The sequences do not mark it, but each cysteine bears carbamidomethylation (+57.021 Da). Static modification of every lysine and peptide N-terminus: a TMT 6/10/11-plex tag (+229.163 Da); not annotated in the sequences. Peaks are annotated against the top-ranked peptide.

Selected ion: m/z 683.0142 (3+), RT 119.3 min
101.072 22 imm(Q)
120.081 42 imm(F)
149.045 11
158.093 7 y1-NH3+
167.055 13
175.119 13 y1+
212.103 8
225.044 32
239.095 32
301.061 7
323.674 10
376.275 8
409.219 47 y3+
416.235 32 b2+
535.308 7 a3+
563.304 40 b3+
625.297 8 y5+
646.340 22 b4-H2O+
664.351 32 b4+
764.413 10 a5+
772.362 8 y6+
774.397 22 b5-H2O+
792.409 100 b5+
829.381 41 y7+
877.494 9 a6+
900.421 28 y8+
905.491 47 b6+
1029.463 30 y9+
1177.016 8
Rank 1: EGFTQLLEAGFTDSFR (prob. 0.99)
Mods: only the fixed ones | Error: -2.6 ppm | From protein: DNA repair nuclease APEX1 (apex1, A0MTA1) | Protein positions: 231-246 | Protein's organism: Danio rerio | Order taken from the database: E1-G2, T12-D13, S14-F15

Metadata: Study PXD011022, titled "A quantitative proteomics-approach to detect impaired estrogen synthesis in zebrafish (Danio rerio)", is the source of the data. Source species: Danio rerio. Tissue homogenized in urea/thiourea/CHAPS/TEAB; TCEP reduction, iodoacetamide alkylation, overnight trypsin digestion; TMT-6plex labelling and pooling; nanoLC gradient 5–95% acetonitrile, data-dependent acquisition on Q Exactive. Conditions of this sample: material: testis; time: 21 days exposure. Proteins were proteolysed with trypsin. Spectrometer: Q Exactive.